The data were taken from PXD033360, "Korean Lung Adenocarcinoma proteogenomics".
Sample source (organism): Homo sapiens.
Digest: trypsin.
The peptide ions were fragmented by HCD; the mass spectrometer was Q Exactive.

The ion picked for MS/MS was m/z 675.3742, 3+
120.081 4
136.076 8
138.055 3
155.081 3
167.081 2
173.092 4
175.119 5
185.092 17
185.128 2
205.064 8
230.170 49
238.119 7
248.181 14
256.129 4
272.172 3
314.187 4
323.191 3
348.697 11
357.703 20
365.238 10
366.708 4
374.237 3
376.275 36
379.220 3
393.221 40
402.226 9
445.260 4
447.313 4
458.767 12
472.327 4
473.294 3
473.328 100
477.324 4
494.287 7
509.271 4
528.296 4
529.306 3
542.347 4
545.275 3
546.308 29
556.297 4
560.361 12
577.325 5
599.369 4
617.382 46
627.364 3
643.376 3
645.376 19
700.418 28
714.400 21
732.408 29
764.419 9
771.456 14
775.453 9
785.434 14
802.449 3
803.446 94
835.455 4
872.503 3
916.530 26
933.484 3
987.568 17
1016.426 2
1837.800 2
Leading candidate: [+229.1629]-SQTVSAIATTAM[+15.9949]GSPK[+229.1629]
Certainty: confident
Alternatives: -
Modifications: a TMT 6/10/11-plex tag on the N-terminus, oxidation on M12 and a TMT 6/10/11-plex tag on K16 | Mass error: -0.9 ppm | Intensity explained: 74% | Cleavages seen: 13 of 15
Peak assignments:
| m/z | ion |
|---|---|
| 155.081 | internal-AT-H2O |
| 167.081 | internal-SP-H2O |
| 173.092 | internal-AT |
| 185.092 | internal-SP |
| 185.128 | internal-AI |
| 205.064 | internal-M[+15.9949]G |
| 230.170 | tag ion |
| 272.172 | y3-NH3++ |
| 376.275 | y1+ |
| 445.260 | b2+ |
| 473.328 | y2+ |
| 528.296 | b3-H2O+ |
| 542.347 | y3-H2O+ |
| 546.308 | b3+ |
| 560.361 | y3+ |
| 599.369 | y4-H2O+ |
| 617.382 | y4+ |
| 627.364 | b4-H2O+ |
| 645.376 | b4+ |
| 700.418 | y5-CH4SO+ |
| 714.400 | b5-H2O+ |
| 732.408 | b5+ |
| 764.419 | y5+ |
| 771.456 | y6-CH4SO+ |
| 775.453 | a6+ |
| 785.434 | b6-H2O+ |
| 803.446 | b6+ |
| 835.455 | y6+ |
| 872.503 | y7-CH4SO+ |
| 916.530 | b7+ |
| 987.568 | b8+ |